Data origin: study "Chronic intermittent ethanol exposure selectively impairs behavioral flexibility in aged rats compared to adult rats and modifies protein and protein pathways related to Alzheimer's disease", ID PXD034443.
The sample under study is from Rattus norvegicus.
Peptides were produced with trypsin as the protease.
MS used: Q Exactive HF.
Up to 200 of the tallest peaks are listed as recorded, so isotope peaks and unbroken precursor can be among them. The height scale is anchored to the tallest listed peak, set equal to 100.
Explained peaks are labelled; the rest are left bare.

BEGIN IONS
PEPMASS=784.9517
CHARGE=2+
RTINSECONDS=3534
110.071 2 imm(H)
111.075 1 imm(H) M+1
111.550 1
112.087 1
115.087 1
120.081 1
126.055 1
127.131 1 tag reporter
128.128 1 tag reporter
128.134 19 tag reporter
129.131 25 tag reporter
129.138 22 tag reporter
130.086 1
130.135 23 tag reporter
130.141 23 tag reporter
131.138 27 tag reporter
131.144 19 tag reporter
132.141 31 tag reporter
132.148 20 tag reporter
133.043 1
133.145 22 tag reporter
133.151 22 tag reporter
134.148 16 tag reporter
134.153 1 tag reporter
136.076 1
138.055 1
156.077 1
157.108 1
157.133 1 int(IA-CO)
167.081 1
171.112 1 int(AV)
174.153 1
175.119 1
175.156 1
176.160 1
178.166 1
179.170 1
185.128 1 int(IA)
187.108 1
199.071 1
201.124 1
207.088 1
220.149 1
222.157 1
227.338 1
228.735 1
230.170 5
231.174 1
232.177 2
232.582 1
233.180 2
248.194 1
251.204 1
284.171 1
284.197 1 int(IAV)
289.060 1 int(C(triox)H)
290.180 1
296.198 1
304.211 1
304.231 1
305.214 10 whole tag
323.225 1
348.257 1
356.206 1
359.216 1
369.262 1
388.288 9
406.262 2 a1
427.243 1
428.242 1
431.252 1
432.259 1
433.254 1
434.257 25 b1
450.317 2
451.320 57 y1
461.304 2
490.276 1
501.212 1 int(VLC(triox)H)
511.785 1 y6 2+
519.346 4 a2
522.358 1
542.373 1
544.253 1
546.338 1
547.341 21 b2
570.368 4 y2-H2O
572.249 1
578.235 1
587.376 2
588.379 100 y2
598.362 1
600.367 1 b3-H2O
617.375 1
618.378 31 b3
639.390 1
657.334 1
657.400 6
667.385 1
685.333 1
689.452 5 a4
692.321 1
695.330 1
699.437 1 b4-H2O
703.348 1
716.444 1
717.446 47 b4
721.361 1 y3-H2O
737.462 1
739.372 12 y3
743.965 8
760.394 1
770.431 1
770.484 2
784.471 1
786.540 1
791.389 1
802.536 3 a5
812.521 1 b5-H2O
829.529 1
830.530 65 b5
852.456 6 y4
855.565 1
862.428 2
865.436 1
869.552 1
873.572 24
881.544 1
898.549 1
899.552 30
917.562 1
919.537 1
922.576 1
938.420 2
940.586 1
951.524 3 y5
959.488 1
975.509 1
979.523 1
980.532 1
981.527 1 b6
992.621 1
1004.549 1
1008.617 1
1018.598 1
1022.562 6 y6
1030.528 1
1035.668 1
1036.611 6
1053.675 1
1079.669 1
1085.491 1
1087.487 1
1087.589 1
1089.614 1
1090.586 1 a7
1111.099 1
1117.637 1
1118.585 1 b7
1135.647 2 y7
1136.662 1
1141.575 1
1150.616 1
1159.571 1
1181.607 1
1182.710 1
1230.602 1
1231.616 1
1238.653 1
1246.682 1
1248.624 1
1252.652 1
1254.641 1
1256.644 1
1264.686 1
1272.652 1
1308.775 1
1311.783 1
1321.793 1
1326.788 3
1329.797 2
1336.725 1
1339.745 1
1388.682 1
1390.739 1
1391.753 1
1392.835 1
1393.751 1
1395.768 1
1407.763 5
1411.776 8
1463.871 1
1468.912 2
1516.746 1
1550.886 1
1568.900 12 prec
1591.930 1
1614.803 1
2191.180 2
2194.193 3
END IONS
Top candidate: (tmtpro)-EIAVLC(triox)HK(tmtpro) (probable, 90%)
Calculated mass: 1567.8889 Da
Protein's organism: Rattus norvegicus